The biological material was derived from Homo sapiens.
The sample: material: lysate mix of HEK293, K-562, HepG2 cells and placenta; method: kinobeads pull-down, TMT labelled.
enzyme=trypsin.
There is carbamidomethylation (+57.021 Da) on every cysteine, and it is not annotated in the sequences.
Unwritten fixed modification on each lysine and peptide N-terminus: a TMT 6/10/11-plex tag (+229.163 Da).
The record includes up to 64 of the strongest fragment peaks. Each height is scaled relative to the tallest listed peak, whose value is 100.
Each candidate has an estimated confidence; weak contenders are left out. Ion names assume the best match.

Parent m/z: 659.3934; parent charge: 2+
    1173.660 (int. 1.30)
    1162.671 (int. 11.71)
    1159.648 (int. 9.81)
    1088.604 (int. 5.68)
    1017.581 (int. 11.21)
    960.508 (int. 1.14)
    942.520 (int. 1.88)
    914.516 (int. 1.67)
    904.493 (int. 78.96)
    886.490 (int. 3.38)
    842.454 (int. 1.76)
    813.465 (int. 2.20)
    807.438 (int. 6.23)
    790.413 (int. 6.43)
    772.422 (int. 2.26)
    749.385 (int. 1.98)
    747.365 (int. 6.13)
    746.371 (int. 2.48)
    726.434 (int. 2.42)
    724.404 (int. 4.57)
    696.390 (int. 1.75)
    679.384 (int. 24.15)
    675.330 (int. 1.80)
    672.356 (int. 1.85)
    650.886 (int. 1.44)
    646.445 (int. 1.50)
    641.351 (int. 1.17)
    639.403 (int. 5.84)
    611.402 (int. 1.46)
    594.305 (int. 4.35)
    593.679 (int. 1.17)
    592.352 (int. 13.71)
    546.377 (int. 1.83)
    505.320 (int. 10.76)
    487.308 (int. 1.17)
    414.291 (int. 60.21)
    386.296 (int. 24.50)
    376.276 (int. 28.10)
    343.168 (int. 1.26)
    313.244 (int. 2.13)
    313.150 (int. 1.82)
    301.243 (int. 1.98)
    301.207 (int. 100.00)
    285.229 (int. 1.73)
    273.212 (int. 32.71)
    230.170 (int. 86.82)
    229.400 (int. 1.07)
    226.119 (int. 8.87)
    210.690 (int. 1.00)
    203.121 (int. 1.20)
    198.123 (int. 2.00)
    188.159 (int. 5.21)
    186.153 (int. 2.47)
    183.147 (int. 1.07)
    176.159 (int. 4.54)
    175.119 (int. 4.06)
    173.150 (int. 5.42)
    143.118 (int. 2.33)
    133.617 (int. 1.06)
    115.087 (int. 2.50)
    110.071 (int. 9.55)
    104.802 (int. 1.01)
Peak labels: 301.207 b1; 230.170 intact tag; 904.493 y6; 414.291 b2; 273.212 a1; 376.276 y1; 386.296 a2; 679.384 y4; 592.352 y3; 1017.581 y7; 505.320 y2; 226.119 internal PQ; 790.413 y5-17; 807.438 y5; 639.403 b4; 886.490 y6-18; 726.434 b5; 813.465 b6; 198.123 internal PQ-28; 942.520 b7; 313.150 internal PQS; 914.516 a7; 650.886 prec-17^2; 487.308 y2-18
Proposed peptides:
* ALPQSSEK (99%)
Modified residues: only the fixed ones | Molecular formula: C52[13C]8H102N12[15N]2O18 | Calculated monoisotopic mass: 1316.7706 Da | Bonds covered: 7 of 7 | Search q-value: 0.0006 | Protein match: Ribosomal protein S6 kinase alpha-5 (RPS6KA5, O75582) | Residues: 363-370 | Organism: Homo sapiens | Neutral mass: 1316.772 Da | Order not fixed by the main ion series: none